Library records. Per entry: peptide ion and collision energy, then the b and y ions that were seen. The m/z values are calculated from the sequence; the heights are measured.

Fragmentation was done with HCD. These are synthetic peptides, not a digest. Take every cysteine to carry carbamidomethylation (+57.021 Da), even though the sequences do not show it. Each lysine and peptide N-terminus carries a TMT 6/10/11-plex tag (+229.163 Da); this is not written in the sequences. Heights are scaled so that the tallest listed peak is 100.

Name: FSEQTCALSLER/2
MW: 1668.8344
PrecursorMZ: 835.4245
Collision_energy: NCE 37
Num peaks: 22
175.119 100 y1
304.162 9 y2
377.239 45 b1
417.246 8 y3
464.271 22 b2
504.278 17 y4
593.313 35 b3
617.362 9 y5
688.399 13 y6
721.372 36 b4
822.419 23 b5
848.429 15 y7
949.477 18 y8
982.450 32 b6
1053.487 48 b7
1077.536 32 y9
1166.571 22 b8
1206.578 15 y10
1253.603 16 b9
1293.610 59 y11
1366.687 3 b10
1495.730 26 b11

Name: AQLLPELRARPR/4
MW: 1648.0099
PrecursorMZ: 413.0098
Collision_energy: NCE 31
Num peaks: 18
175.119 3 y1
256.837 4 y6+++
272.172 3 y2
301.207 7 b1
332.202 16 y8+++
369.896 2 y9+++
384.751 16 y6++
428.273 4 y3
429.266 62 b2
449.272 3 y7++
492.307 1 b11+++
497.799 100 y8++
499.310 3 y4
542.350 55 b3
554.341 8 y9++
610.883 2 y10++
611.379 2 b9++
655.434 3 b4

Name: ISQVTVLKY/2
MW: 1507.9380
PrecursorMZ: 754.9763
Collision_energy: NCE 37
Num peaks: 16
343.254 76 b1
430.286 41 b2
539.339 78 y2
540.337 17 y7++
558.345 89 b3
652.423 76 y3
657.413 67 b4
664.439 60 b8++
751.492 41 y4
758.461 100 b5
852.539 88 y5
857.529 86 b6
951.608 36 y6
970.613 64 b7
1079.666 22 y7
1166.698 88 y8

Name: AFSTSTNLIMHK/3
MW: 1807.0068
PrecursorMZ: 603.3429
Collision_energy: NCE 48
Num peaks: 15
257.171 29 y2++
301.207 36 b1
322.691 2 y3++
376.276 100 y1
448.276 38 b2
513.335 42 y2
535.308 38 b3
636.355 33 b4
637.360 9 y9++
644.375 25 y3
723.387 25 b5
757.459 6 y4
824.435 15 b6
938.478 33 b7
1051.562 3 b8

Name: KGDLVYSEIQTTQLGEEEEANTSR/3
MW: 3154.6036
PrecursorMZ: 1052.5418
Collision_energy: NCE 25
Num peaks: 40
175.119 4 y1
262.151 2 y2
363.199 8 y3
380.242 12 b3++
436.784 3 b4++
477.242 6 y4
486.318 8 b5++
548.279 11 y5
567.850 10 b6++
611.366 6 b7++
675.887 36 b8++
677.321 7 y6
681.810 5 y12++
732.429 52 b9++
759.477 2 b3
782.858 4 y14++
796.458 60 b10++
806.364 11 y7
846.982 40 b11++
897.506 30 b12++
903.429 4 y16++
935.406 12 y8
961.535 59 b13++
971.629 4 b5
1011.467 4 y18++
1018.077 100 b14++
1064.449 11 y9
1111.109 16 b16++
1121.471 89 y10
1134.692 4 b6
1175.631 12 b17++
1234.555 40 y11
1240.152 11 b18++
1304.673 13 b19++
1340.192 6 b20++
1350.767 6 b8
1362.613 19 y12
1463.661 13 y13
1564.708 15 y14
1692.767 10 y15

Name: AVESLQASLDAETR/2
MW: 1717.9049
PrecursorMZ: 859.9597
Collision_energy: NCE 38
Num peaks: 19
175.119 49 y1
276.167 89 y2
301.207 78 b1
400.276 45 b2
476.246 100 y4
529.318 46 b3
616.350 55 b4
729.434 32 b5
791.389 20 y7
857.493 32 b6
862.427 14 y8
928.530 18 b7
990.485 9 y9
1015.562 15 b8
1103.569 9 y10
1190.601 17 y11
1243.673 27 b10
1319.644 12 y12
1418.712 11 y13

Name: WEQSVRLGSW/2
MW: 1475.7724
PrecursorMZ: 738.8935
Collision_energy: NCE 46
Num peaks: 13
205.097 54 y1
292.129 22 y2
416.250 58 b1
508.280 6 b6++
545.292 95 b2
618.336 29 y5
673.351 88 b3
717.404 11 y6
760.383 100 b4
804.436 16 y7
859.451 34 b5
932.495 23 y8
1061.537 32 y9

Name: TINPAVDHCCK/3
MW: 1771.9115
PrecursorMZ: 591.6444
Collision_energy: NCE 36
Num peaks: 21
331.218 9 b1
376.276 26 y1
417.202 48 y4++
444.302 17 b2
474.715 20 y5++
524.249 8 y6++
536.306 54 y2
539.298 20 b8++
558.345 100 b3
608.294 17 y8++
619.313 11 b9++
665.316 5 y9++
696.337 97 y3
699.329 4 b10++
726.435 41 b5
825.503 15 b6
833.396 26 y4
940.530 65 b7
948.423 33 y5
1047.491 9 y6
1215.581 4 y8

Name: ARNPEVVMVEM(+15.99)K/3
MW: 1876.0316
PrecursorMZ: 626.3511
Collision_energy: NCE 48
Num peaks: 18
229.158 23 b2++
286.179 16 b3++
301.207 7 b1
334.706 6 b4++
376.276 28 y1
399.227 100 b5++
448.761 36 b6++
457.308 8 b2
498.295 25 b7++
523.311 1 y2
563.816 8 b8++
571.351 6 b3
613.350 3 b9++
652.354 2 y3
797.447 17 b5
896.515 8 b6
995.584 5 b7
1126.624 2 b8

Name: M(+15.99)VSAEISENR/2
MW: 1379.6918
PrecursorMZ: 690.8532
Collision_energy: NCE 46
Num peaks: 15
175.119 97 y1
289.162 100 y2
377.206 16 b1
418.204 16 y3
476.274 4 b2
505.237 18 y4
563.306 5 b3
618.321 44 y5
634.343 7 b4
747.363 8 y6
763.386 14 b5
818.400 25 y7
876.470 1 b6
905.432 26 y8
1004.501 25 y9

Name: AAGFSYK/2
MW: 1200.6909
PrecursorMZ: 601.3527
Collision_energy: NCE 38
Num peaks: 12
301.207 100 b1
372.244 57 b2
376.276 77 y1
429.266 47 b3
539.339 44 y2
576.334 47 b4
626.371 59 y3
663.366 44 b5
773.440 21 y4
826.430 17 b6
830.461 54 y5
901.498 63 y6

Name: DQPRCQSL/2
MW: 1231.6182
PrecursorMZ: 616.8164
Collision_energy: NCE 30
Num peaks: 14
132.102 3 y1
219.134 12 y2
345.197 100 b1
347.193 5 y3
363.708 15 b4++
443.724 9 b5++
473.256 35 b2
507.223 4 y4
507.753 13 b6++
551.269 20 b7++
570.308 3 b3
726.410 4 b4
760.377 22 y6
888.436 55 y7

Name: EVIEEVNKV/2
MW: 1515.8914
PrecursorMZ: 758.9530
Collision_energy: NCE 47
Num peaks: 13
359.213 100 b1
458.281 57 b2
475.344 10 y2
571.365 24 b3
589.387 13 y3
688.456 5 y4
700.408 30 b4
817.498 3 y5
829.450 22 b5
928.519 3 b6
946.541 3 y6
1042.562 2 b7
1059.625 2 y7

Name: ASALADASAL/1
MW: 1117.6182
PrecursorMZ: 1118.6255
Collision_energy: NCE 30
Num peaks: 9
301.207 17 b1
388.239 18 b2
459.276 45 b3
572.361 54 b4
643.398 35 b5
758.425 100 b6
829.462 36 b7
916.494 31 b8
987.531 15 b9